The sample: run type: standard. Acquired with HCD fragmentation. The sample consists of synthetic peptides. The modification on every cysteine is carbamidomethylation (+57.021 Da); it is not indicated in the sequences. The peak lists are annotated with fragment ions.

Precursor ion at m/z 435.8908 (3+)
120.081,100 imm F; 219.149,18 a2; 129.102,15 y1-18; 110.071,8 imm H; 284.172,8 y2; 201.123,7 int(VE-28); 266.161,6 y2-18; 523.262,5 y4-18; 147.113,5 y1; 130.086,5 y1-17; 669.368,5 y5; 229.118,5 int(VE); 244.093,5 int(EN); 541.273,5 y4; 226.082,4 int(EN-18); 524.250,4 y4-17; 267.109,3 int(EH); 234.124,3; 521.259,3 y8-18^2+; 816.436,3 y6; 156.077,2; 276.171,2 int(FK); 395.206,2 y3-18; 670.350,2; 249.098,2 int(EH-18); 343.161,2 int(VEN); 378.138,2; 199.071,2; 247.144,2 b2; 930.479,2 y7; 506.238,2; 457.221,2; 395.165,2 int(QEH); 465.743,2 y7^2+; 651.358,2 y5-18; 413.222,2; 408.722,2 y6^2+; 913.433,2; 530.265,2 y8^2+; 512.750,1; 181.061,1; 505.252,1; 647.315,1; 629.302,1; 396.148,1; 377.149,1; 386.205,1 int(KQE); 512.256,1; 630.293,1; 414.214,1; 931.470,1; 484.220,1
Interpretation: FVENFKQEHK (confidence 0.99)
Calculated mass: 1304.6513 Da; Error: -0.6 ppm; Cleavages seen: 7 of 9; Residues the ladder does not order: F1-V2, Q7-E8